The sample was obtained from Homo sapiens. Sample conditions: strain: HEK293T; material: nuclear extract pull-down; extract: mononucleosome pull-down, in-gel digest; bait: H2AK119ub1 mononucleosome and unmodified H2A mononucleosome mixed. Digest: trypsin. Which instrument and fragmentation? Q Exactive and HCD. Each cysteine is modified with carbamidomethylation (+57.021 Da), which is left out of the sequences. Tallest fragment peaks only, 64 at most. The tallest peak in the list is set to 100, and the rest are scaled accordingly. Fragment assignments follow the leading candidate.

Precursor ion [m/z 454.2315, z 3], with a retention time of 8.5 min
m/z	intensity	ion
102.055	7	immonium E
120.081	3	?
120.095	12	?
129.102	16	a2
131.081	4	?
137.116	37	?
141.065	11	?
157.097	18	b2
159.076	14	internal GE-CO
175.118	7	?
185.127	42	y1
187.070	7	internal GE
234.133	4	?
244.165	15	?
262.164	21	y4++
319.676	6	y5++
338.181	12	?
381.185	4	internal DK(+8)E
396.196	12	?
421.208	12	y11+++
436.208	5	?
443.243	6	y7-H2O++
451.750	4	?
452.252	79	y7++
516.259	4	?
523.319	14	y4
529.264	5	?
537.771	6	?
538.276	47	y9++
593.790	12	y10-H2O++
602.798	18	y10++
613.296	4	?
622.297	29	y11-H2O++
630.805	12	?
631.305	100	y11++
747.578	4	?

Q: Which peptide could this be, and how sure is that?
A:
  VGEGDK(+8)EDATR(+10)R(+10) 99%